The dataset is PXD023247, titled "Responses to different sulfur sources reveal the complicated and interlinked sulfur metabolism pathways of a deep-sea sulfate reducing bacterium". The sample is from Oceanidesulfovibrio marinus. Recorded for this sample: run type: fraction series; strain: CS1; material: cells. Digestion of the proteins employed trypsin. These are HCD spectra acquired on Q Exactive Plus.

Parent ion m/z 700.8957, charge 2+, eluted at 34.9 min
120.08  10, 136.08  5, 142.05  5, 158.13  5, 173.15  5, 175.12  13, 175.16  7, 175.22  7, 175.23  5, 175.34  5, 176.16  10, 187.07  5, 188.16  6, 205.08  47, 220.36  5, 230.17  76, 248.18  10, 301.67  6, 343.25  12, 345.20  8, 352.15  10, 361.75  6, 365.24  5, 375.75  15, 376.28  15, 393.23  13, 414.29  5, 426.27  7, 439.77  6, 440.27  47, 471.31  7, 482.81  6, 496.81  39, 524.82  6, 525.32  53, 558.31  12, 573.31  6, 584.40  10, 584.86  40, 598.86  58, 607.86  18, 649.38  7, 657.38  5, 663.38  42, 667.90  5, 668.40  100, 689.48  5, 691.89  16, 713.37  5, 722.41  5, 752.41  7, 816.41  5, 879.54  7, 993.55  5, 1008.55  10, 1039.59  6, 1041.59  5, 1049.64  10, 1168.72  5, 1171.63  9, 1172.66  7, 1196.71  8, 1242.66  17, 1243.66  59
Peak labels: 120.08 is immonium F; 136.08 is immonium Y; 187.07 is y2-18; 205.08 is y2; 230.17 is whole tag; 352.15 is y3; 365.24 is a1; 393.23 is b1; 496.81 is b4^2+; 525.32 is b5^2+; 598.86 is b6^2+; 663.38 is b7^2+; 691.89 is precursor-18^2+; 879.54 is b3; 1008.55 is y7; 1049.64 is b5; 1168.72 is a6; 1196.71 is b6
Assignment: (tmt)-YK(tmt)ELGFQ(deam)G 99%
Mods: a TMT 6/10/11-plex tag on the N-terminus, a TMT 6/10/11-plex tag on K2 and deamidation on Q7
Chemical formula: C60[13C]8H103N11[15N]2O18
Theoretical neutral mass: 1399.7753 Da
Intensity explained: 43%
Cleavages seen: 6 of 7
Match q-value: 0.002
Protein match: Myoglobin (MB, P68082)
Location: 147-154
Species: Equus caballus
Precursor neutral mass: 1399.777 Da
Order taken from the database: K2-E3